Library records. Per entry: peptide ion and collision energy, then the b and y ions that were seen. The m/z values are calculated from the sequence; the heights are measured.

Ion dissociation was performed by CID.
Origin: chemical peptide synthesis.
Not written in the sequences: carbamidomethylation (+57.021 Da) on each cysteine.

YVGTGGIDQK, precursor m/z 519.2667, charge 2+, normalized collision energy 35
  263.139,22 [b2]
  275.171,7 [y2]
  320.160,2 [b3]
  388.201,1 [y8 2+]
  390.198,3 [y3]
  421.208,4 [b4]
  437.735,2 [y9 2+]
  478.230,2 [b5]
  503.282,1 [y4]
  560.304,3 [y5]
  617.325,11 [y6]
  648.335,2 [b7]
  718.373,4 [y7]
  763.362,12 [b8]
  775.394,100 [y8]
  874.463,2 [y9]
  891.421,2 [b9]

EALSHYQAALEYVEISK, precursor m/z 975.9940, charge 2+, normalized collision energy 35
  347.229,11 [y3]
  476.271,22 [y4]
  538.262,14 [b5]
  542.775,3 [b10 2+]
  575.340,17 [y5]
  607.296,11 [b11 2+]
  688.828,14 [b12 2+]
  701.325,36 [b6]
  738.403,50 [y6]
  775.896,78 [y13 2+]
  802.883,8 [b14 2+]
  819.412,72 [y14 2+]
  829.384,28 [b7]
  859.425,3 [b15 2+]
  867.446,42 [y7]
  875.954,39 [y15 2+]
  900.421,33 [b8]
  902.941,6 [b16 2+]
  911.473,28 [y16 2+]
  980.530,19 [y8]
  1051.567,61 [y9]
  1084.542,31 [b10]
  1122.604,72 [y10]
  1213.585,42 [b11]
  1250.663,78 [y11]
  1376.648,19 [b12]
  1413.726,100 [y12]
  1475.717,28 [b13]
  1550.785,14 [y13]
  1604.759,25 [b14]
  1637.817,8 [y14]
  1717.843,17 [b15]
  1804.875,6 [b16]

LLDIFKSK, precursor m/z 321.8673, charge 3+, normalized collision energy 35
  227.175,11 [b2]
  234.145,1 [y2]
  311.700,11 [y5 2+]
  342.202,4 [b3]
  362.240,2 [y3]
  369.213,87 [y6 2+]
  425.755,100 [y7 2+]
  509.308,10 [y4]
  622.392,3 [y5]

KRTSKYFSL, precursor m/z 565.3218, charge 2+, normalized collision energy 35
  219.134,9 [y2]
  285.203,3 [b2]
  301.193,3 [b5 2+]
  366.202,6 [y3]
  382.724,6 [b6 2+]
  456.259,54 [b7 2+]
  473.283,4 [b4]
  499.775,100 [b8 2+]
  501.274,9 [y8 2+]
  529.266,5 [y4]
  601.378,26 [b5]
  657.361,1 [y5]
  744.393,1 [y6]
  764.441,20 [b6]
  845.440,5 [y7]
  911.510,13 [b7]
  998.542,4 [b8]